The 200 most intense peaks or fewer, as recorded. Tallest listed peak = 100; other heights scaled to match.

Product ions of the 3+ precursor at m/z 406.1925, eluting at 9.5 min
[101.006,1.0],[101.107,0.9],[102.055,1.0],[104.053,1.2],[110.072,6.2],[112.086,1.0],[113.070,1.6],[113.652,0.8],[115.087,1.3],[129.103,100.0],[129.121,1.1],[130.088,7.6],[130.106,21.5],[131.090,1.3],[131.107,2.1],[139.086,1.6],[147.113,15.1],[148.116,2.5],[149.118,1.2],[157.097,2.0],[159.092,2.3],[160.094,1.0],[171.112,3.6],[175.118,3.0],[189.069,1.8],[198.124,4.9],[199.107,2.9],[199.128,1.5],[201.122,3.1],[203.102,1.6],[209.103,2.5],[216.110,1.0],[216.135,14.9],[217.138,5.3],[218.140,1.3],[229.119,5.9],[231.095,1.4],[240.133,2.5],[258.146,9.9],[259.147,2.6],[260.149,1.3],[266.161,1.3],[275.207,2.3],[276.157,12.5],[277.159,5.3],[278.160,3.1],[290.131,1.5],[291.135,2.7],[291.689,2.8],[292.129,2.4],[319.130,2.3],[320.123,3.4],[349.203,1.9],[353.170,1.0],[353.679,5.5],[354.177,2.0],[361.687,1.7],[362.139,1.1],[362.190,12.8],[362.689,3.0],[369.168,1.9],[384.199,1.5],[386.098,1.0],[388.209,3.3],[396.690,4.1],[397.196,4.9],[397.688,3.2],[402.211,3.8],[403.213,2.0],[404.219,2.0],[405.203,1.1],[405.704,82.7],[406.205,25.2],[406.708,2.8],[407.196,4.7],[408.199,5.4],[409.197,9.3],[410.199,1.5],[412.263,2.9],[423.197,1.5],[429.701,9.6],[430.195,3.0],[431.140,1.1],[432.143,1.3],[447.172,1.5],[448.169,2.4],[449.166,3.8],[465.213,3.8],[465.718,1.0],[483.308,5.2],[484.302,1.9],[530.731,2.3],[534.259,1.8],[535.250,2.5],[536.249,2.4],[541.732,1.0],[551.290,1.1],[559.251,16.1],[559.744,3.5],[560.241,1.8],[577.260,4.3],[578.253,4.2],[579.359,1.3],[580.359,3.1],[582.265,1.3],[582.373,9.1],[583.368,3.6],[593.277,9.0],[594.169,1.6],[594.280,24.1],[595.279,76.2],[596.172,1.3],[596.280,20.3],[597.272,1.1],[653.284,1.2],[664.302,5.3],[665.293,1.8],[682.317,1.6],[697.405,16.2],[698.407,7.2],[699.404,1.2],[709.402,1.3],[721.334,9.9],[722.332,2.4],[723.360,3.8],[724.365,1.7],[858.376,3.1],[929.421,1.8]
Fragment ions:
ion	m/z
y1 +R	175.118
y5	664.302
y6 +G	721.334
y7 +H	858.376
y7^2	429.701
y8 +A	929.421
y8^2	465.213
y9^2 +M	530.731
y10^2 +G	559.251
b2 +VG	157.097
b2-18	139.086
b6-18	535.250
a2	129.103
int MTE	362.139
imm E	102.055
imm M	104.053
imm H	110.072
imm R-17	112.086
a2 iso1	130.106
y8^2 iso1	465.718
y6 iso1	722.332
Likeliest peptide: VGMAHGQMTER
How sure: 99%
Alternatives: n/a
PTMs: none; Precursor error: +5.6 ppm; Organism: Nitratidesulfovibrio vulgaris; Precursor neutral mass: 1215.556 Da

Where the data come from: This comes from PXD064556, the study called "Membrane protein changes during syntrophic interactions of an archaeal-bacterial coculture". The study covers Nitratidesulfovibrio vulgaris str. Hildenborough and Methanococcus maripaludis S2. The sample: material: whole cells; medium: CCMA medium, anaerobic, 37 °C; time: stationary phase. Proteins were proteolysed with trypsin. Tandem mass spectra were obtained on Orbitrap Exploris 480 by means of HCD fragmentation.